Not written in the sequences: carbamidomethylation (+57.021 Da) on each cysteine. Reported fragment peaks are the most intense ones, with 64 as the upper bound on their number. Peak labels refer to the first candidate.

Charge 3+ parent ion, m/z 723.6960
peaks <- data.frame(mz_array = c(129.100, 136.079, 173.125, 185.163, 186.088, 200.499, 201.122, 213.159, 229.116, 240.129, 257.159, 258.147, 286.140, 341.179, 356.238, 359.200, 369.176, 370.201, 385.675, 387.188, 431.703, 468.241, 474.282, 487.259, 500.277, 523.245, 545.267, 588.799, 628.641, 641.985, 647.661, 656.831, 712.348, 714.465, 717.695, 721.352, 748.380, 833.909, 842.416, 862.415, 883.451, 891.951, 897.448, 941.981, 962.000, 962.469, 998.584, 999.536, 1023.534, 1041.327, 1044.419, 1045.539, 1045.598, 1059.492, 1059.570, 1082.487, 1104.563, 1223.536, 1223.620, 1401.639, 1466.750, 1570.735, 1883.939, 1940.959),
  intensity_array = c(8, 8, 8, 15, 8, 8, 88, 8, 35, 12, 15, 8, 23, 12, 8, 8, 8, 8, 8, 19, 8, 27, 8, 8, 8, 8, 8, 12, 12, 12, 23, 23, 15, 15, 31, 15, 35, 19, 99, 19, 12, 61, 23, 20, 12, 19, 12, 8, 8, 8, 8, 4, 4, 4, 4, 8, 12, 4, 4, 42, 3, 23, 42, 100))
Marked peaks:
185.163 → internal-VI-CO
186.088 → internal-AN
201.122 → a2+
213.159 → internal-VI
229.116 → b2+
258.147 → a3+
286.140 → b3+
369.176 → b4-H2O+
387.188 → b4+
468.241 → b5-H2O+
647.661 → y17+++
656.831 → y11++
712.348 → y12-H2O++
717.695 → precursor-H2O+++
721.352 → y12++
748.380 → y6+
833.909 → y14-NH3++
842.416 → y14++
862.415 → y7+
891.951 → y15++
962.469 → y17-NH3++
1104.563 → y9+
1570.735 → y13+
1883.939 → y16+
1940.959 → y17+
Proposed peptides:
* DLGTVIEEHANKNNCSVLR (99%)
Calculated monoisotopic mass: 2168.0644 Da
Mass error: +0.8 ppm
Bonds covered: 10 of 18
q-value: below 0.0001
Neutral mass: 2168.066 Da
Residues the ladder does not order: D1-L2, H9-A10, N11-K12, N14-R19

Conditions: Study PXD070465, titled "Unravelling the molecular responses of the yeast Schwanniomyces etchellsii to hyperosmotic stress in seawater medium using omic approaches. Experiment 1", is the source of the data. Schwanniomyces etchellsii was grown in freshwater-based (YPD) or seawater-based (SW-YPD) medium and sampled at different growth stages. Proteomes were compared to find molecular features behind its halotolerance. Recorded for this sample: organism: Schwanniomyces etchellsii; strain: CECT 11406; material: yeast cells. Enzymatic digestion was performed using trypsin. Instrument of acquisition: TripleTOF 6600+.